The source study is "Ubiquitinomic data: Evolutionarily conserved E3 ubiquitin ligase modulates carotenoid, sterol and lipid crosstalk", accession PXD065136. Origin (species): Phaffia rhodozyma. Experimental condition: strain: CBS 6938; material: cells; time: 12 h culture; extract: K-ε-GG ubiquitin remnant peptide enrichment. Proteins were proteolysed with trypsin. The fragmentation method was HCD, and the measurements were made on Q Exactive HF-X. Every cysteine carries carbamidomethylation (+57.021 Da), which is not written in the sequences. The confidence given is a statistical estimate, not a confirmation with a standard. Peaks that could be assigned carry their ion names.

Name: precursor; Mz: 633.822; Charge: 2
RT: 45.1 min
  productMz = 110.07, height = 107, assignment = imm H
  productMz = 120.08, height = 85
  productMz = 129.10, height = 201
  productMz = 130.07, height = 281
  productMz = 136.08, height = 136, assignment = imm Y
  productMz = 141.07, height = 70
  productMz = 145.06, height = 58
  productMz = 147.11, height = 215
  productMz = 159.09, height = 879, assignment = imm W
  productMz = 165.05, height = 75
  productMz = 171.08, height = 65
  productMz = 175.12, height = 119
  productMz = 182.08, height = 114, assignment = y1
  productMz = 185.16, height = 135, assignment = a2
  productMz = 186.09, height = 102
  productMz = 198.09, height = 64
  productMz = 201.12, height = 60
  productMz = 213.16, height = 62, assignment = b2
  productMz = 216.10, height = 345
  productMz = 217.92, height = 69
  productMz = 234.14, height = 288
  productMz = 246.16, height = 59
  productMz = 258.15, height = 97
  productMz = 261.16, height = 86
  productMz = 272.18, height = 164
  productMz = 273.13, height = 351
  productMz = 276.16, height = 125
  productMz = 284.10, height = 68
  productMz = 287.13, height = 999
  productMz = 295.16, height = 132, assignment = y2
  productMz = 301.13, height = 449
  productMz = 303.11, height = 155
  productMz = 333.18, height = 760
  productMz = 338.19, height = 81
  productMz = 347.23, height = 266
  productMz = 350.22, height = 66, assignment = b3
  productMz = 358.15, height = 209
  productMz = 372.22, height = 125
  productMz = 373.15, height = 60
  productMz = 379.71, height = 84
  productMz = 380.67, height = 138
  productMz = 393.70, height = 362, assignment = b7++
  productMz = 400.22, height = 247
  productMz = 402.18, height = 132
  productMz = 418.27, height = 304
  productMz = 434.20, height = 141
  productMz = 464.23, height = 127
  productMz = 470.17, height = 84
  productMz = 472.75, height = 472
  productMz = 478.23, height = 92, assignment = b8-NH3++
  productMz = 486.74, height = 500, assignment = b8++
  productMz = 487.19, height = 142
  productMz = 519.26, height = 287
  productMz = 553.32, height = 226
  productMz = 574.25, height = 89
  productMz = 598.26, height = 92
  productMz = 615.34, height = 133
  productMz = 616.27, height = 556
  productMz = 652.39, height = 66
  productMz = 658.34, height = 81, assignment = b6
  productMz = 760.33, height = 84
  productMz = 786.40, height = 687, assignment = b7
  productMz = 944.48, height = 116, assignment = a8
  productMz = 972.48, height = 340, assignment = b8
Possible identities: {"IVHHNGQWIY": "confident, 99%"}
Theoretical neutral mass: 1265.6305 Da | Intensity explained: 28% | Source protein: 40S ribosomal protein S25 (A0A0F7STQ1) | Taxon: Phaffia rhodozyma | Observed mass: 1265.629 Da